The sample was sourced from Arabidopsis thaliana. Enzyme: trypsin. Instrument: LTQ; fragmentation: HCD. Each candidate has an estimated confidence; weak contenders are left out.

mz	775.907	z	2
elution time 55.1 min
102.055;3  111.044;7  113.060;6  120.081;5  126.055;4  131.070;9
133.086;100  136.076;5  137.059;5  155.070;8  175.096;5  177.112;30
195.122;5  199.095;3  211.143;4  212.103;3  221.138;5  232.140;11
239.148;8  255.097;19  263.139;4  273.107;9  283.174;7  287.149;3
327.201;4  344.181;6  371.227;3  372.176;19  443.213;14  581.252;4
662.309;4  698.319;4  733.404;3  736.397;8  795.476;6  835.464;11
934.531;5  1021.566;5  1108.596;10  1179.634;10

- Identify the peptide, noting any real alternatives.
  {"(+42.01)-TEVASSVVYEVLGR": "almost certain"}

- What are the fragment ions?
  102.055 immonium E; 136.076 immonium Y; 232.140 y2; 255.097 b2-H2O; 273.107 b2; 344.181 a3; 372.176 b3; 443.213 b4; 736.397 y6; 835.464 y7; 934.531 y8; 1021.566 y9; 1108.596 y10; 1179.634 y11

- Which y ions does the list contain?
  y2, y6, y7, y8, y9, y10 and y11.

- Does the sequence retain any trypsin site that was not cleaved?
  No.